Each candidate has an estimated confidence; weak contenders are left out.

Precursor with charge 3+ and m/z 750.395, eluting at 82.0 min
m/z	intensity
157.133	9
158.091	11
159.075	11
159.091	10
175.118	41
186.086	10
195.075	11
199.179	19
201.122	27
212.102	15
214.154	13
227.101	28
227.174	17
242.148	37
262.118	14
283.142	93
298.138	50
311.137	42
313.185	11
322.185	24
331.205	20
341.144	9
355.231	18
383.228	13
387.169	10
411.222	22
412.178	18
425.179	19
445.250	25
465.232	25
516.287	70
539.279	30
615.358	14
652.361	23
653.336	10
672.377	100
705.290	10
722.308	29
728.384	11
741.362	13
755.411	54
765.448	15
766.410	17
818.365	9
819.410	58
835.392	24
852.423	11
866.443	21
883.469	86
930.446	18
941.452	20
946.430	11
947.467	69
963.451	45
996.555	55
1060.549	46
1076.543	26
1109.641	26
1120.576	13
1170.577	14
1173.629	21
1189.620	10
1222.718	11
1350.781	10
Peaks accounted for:
* 175.118 = y1 +R
* 331.205 = y3 +GV
* 445.250 = y4 +N
* 516.287 = y5 +A
* 615.358 = y6 +V
* 672.377 = y7 +G
* 819.410 = y8 +M[+15.9949]
* 947.467 = y9 +Q
* 1060.549 = y10 +I
* 1173.629 = y11 +L
* 311.137 = b2 +YF
* 425.179 = b3 +N
* 722.308 = b6 +PEA
* 835.392 = b7 +I
* 963.451 = b8 +Q
* 1076.543 = b9 +I
* 1189.620 = b10 +L
* 158.091 = y1-NH3
* 755.411 = y8-CH4SO
* 883.469 = y9-CH4SO
* 930.446 = y9-NH3
* 996.555 = y10-CH4SO
* 1109.641 = y11-CH4SO
* 1222.718 = y12-CH4SO
* 1350.781 = y13-CH4SO
* 705.290 = b6-NH3
* 818.365 = b7-NH3
* 946.430 = b8-NH3
* 283.142 = a2
* 186.086 = int AN
* 199.179 = int IL-CO
* 212.102 = int NP
* 214.154 = int IQ-CO
* 227.101 = int PE
* 227.174 = int IL
* 242.148 = int IQ
* 262.118 = int FN
* 298.138 = int PEA
* 313.185 = int AIQ
* 341.144 = int NPE
* 355.231 = int IQI
* 411.222 = int PEAI
* 412.178 = int NPEA
* 539.279 = int PEAIQ
* 652.361 = int PEAIQI
Call: YFNPEAIQILIQM[+15.9949]GVANGVR
Est. probability: 99%
Molecular formula: C101H161N27O29S; Explained intensity: 83%; Cleavages seen: 15 of 19; Species: Phaeodactylum tricornutum; Observed mass: 2248.163 Da; Order not shown by the fragments: Y1-F2, P4-A6, G18-V19

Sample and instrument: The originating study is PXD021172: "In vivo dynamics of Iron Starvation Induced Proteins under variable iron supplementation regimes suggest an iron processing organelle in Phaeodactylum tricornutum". The sample was obtained from Phaeodactylum tricornutum. Conditions of this sample: material: cells. For digestion, trypsin was used. For these measurements the instrument was Q Exactive Plus.